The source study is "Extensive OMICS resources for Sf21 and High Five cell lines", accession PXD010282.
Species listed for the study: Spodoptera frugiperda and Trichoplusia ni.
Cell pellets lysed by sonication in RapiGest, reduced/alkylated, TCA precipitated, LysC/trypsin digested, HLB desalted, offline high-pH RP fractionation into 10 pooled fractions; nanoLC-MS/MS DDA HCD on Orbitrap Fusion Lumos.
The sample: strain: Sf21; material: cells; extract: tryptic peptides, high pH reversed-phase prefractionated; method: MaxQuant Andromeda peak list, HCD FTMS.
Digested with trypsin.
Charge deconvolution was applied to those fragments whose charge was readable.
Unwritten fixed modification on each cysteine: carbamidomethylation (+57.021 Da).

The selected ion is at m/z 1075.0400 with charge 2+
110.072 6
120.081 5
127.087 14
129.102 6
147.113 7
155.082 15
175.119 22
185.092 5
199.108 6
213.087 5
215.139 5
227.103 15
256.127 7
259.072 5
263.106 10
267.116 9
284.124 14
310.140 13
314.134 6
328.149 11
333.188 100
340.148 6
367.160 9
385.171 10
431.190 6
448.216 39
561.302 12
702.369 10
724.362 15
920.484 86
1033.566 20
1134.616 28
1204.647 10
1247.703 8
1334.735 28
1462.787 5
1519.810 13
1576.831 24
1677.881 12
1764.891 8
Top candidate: GPETSTGGQSLTLPVYLN(+0.98)SAR (confidence 0.99)
Modifications: deamidation on N18 | Formula: C92H149N25O34 | Mass error: -2.1 ppm | Intensity explained: 85% | Backbone bonds with an ion: 17 of 20 | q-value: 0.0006 | Observed mass: 2148.065 Da
What each peak is:
110.072 6 none
120.081 5 none
127.087 14 a2
129.102 6 none
147.113 7 none
155.082 15 b2
175.119 22 y1
185.092 5 none
199.108 6 internal PE-CO
213.087 5 none
215.139 5 internal LT
227.103 15 internal PE
256.127 7 a3
259.072 5 none
263.106 10 none
267.116 9 none
284.124 14 b3
310.140 13 internal PET-H2O
314.134 6 none
328.149 11 internal PET
333.188 100 y3
340.148 6 none
367.160 9 b4-H2O
385.171 10 b4
431.190 6 y4-NH3
448.216 39 y4
561.302 12 y5
702.369 10 none
724.362 15 y6
920.484 86 y8
1033.566 20 y9
1134.616 28 y10
1204.647 10 none
1247.703 8 y11
1334.735 28 y12
1462.787 5 y13
1519.810 13 y14
1576.831 24 y15
1677.881 12 y16
1764.891 8 none